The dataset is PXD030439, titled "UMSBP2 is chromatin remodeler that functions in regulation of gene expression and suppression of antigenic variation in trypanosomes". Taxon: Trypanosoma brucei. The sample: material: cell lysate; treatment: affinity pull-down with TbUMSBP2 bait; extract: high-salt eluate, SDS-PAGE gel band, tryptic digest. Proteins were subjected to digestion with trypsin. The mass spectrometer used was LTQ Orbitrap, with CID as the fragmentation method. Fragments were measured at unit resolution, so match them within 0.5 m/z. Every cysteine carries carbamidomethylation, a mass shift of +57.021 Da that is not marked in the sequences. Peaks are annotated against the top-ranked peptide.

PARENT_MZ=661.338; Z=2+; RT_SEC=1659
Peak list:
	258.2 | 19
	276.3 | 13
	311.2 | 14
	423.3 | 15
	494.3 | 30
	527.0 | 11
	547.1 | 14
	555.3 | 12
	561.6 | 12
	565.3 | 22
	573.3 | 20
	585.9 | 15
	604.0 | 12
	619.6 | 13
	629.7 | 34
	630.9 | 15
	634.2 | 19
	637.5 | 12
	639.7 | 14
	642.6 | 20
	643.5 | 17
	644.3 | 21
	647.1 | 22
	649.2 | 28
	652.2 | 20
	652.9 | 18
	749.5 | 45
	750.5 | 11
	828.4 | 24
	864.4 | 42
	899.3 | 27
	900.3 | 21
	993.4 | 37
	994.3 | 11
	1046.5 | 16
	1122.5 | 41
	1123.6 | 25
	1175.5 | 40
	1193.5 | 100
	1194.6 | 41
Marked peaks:
276.3,y2 +EK
423.3,y3 +F
494.3,y4 +A
565.3,y5 +A
749.5,y7 +AL
864.4,y8 +D
993.4,y9 +E
1122.5,y10 +E
1193.5,y11 +A
573.3,b5
644.3,b6 +A
828.4,b8 +LA
899.3,b9 +A
1046.5,b10 +F
1175.5,b11 +E
258.2,y2-H2O
311.2,b3-H2O
555.3,b5-H2O
652.2,precursor-H2O++
750.5,y7 isotope
994.3,y9 isotope
1123.6,y10 isotope
1194.6,y11 isotope
Ranked matches: {"KAEEDALAAFEK": "99%"}
Theoretical neutral mass: 1320.6561 Da
Intensity explained: 69%
Bonds covered: 11 of 11